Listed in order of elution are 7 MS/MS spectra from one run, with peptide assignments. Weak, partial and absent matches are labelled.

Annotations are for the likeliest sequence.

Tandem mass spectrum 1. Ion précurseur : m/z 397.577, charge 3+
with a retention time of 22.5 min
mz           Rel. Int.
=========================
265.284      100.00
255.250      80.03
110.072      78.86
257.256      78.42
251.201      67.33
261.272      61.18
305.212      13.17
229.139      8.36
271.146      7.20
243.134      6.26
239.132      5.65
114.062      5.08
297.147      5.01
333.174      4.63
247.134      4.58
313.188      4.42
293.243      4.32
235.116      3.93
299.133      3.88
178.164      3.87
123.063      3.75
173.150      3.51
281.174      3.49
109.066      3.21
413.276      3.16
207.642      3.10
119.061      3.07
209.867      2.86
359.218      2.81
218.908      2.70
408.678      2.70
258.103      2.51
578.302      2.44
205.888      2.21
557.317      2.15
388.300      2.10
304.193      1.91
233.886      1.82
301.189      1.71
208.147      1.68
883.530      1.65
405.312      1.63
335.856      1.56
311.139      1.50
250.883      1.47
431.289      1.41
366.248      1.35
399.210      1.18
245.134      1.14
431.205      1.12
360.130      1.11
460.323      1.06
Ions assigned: none
Match: unidentified
Measured neutral mass: 1189.709 Da

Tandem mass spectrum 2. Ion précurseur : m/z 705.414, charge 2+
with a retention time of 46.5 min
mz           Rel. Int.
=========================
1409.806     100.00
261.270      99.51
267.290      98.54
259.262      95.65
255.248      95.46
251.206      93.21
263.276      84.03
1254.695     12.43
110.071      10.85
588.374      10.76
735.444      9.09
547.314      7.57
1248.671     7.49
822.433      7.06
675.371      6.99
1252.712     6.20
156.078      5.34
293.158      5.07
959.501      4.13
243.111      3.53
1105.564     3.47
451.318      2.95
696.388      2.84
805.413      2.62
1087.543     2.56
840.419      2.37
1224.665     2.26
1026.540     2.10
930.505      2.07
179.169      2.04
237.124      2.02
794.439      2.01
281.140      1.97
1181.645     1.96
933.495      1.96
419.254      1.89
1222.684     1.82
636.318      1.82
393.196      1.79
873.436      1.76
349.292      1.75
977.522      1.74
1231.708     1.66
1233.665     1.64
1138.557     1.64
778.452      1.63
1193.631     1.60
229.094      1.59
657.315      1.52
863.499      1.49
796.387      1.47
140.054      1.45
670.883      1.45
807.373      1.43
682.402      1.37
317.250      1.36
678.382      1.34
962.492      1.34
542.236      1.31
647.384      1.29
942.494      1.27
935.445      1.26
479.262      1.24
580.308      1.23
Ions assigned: none
Match: no reliable match
Measured neutral mass: 1408.813 Da

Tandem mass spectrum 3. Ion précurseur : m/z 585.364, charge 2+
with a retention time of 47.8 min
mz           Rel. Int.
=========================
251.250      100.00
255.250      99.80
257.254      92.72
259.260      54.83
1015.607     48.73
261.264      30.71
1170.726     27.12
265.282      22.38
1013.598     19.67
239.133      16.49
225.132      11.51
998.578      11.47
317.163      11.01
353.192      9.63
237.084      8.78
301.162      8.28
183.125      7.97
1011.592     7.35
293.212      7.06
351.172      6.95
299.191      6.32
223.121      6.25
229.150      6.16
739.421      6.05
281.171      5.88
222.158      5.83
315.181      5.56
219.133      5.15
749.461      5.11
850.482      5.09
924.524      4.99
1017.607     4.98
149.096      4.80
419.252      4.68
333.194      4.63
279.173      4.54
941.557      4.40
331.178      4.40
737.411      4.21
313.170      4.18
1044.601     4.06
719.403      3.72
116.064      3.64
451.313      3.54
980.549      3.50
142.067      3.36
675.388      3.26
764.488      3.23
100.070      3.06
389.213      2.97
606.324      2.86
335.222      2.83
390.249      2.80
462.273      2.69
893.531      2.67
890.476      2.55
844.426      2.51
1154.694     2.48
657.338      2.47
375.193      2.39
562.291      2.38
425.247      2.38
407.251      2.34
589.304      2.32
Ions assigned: none
Match: no reliable match
Measured neutral mass: 1168.713 Da

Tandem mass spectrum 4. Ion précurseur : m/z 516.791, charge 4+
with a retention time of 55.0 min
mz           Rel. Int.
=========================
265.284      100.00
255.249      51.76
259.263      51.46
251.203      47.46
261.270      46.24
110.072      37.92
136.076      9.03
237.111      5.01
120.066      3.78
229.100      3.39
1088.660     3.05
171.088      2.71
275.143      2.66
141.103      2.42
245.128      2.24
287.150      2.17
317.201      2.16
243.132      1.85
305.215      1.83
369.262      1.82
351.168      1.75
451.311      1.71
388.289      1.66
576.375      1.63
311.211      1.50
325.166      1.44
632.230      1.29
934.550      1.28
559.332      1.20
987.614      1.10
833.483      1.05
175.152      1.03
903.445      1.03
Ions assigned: none
Match: no reliable match
Measured neutral mass: 2063.135 Da

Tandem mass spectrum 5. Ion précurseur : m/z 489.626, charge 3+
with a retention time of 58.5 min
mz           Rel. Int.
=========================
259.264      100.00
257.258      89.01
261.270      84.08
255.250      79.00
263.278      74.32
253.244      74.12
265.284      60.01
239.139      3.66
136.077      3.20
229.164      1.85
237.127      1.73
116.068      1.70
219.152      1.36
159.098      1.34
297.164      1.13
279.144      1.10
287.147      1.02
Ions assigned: none
Match: (tmtpro)-DEGLLPSK(tmtpro)
Certainty: possible
Measured neutral mass: 1465.856 Da

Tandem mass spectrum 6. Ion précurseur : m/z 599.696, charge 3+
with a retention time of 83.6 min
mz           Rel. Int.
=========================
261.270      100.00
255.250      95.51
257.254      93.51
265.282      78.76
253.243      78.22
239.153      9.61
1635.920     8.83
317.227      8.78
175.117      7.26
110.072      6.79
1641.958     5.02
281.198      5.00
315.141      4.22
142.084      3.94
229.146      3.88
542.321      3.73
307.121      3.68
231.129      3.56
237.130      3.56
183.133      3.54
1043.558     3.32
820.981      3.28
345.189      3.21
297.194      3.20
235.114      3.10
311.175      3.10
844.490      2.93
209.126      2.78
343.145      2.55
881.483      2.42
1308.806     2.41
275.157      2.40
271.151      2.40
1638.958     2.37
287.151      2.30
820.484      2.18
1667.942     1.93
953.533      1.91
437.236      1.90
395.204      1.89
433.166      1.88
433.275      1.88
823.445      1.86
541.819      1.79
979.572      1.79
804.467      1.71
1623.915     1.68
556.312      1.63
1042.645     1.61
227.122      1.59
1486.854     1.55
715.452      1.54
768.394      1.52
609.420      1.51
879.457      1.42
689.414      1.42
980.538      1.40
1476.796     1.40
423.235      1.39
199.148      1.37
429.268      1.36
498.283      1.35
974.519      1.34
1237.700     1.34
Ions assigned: y1 +R (175.12), y6 (715.45), y7 +E (844.49), b4++ (541.82), b6 +LL (1308.81), b7-H2O++ (689.41)
Match: (tmtpro)-K(tmtpro)SEELLSQVR
Certainty: possible
Measured neutral mass: 1796.066 Da

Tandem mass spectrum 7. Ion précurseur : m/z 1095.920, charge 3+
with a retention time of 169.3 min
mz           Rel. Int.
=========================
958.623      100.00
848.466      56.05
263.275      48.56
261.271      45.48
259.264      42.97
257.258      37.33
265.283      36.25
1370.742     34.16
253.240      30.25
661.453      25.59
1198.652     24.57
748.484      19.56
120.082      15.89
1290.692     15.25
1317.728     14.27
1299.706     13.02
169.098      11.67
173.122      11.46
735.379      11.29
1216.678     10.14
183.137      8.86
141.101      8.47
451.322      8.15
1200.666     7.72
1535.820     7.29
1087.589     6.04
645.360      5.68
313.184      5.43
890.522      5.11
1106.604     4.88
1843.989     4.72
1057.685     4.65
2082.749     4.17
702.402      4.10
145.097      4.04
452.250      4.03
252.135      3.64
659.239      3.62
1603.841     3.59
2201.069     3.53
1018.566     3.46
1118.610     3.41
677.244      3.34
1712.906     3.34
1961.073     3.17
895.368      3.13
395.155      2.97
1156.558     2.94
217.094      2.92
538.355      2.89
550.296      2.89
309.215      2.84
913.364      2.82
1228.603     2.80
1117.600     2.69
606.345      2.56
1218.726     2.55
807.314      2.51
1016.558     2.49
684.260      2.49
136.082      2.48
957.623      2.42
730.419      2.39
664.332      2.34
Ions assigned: none
Match: no reliable match
Measured neutral mass: 3284.738 Da

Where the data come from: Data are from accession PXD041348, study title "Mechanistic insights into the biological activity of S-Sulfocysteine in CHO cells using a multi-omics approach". Species: Cricetulus griseus. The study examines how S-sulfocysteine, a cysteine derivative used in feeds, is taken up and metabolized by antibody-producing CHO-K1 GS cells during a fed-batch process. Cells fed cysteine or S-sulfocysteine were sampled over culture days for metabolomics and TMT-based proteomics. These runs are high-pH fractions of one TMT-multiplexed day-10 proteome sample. Sample conditions: run type: fraction series; strain: CHO-K1 GS; material: cells; extract: tryptic peptides, high pH reversed-phase fraction; fraction: fraction 3. The digestion used trypsin. The instrument was timsTOF Pro.